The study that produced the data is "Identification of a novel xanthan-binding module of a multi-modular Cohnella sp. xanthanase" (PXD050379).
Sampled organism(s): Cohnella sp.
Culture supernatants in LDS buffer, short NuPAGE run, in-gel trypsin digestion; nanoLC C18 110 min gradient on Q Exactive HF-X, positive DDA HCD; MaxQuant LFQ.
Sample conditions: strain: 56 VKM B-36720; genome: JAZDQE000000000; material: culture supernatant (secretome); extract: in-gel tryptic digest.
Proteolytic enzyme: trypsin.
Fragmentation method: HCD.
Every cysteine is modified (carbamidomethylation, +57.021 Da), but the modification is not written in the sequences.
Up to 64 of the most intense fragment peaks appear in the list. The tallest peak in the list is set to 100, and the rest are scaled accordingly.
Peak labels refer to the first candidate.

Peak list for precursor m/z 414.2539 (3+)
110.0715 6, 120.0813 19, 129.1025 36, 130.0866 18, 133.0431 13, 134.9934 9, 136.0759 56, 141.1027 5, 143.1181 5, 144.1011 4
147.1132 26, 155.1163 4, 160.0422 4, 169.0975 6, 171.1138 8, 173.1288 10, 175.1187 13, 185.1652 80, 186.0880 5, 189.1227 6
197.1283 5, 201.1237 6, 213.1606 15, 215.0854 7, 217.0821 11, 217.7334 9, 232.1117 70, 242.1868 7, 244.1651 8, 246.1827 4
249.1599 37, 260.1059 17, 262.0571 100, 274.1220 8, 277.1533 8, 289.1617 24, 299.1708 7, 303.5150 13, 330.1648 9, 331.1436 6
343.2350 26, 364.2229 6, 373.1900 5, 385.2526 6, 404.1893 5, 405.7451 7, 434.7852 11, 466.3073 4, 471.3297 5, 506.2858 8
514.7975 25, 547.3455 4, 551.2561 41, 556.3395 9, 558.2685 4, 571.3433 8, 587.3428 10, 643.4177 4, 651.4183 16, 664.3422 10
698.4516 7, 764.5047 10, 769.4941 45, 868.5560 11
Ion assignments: 129.1025 (y1-H2O), 130.0866 (y1-NH3), 133.0431 (Imm-C(cam)), 147.1132 (y1), 185.1652 (a2), 213.1606 (b2), 246.1827 (y2), 299.1708 (internal ANL), 331.1436 (internal CVA), 343.2350 (y3), 373.1900 (b3), 385.2526 (y7^2), 434.7852 (y8^2), 471.3297 (y4), 506.2858 (y9-NH3^2), 514.7975 (y9^2), 571.3433 (y10^2), 698.4516 (y6), 769.4941 (y7), 868.5560 (y8)
Sequences that fit:
1. VICVANLKPVK | very high, 99%
Formula: C56H101N15O14S
Calculated monoisotopic mass: 1239.7373 Da
Precursor mass error: +2.1 ppm
Share of listed intensity explained: 37%
Bonds covered: 9 of 10
Source protein: Methionine--tRNA ligase (metG, A0ABT6TER2)
Observed mass: 1239.740 Da
Stretches of unproven order: N6-L7